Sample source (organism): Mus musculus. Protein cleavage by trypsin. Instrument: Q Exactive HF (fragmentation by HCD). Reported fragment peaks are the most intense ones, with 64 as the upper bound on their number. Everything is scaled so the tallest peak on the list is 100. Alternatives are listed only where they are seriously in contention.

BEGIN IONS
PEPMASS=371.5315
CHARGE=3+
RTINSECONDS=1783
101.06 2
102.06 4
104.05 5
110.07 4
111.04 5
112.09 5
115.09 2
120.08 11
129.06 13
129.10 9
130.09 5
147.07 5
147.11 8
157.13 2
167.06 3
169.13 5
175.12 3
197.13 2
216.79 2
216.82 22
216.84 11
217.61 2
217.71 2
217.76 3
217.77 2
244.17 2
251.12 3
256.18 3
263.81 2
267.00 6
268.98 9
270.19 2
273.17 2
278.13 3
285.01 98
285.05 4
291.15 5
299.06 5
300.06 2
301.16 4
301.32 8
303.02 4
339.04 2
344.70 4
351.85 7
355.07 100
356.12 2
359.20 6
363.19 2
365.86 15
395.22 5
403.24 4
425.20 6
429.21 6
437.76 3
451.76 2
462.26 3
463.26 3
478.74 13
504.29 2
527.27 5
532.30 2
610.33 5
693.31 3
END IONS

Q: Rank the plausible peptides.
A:
- RVFERFCR	99%

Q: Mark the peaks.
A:
m/z 175.12: y1 +R
m/z 278.13: y2 +C
m/z 425.20: y3 +F
m/z 291.15: y4++ +R
m/z 429.21: y6++ +FE
m/z 478.74: y7++ +V
m/z 256.18: b2 +RV
m/z 403.24: b3 +F
m/z 344.70: b5++ +ER
m/z 693.31: y5-NH3
m/z 120.08: b2-NH3++
m/z 365.86: precursor-NH3+++
m/z 102.06: Imm-E
m/z 112.09: Imm-R-NH3

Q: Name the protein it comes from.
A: Creatine kinase S-type, mitochondrial (Ckmt2, Q6P8J7), residues 282 to 289; the same sequence is also encoded elsewhere (other genes: 1).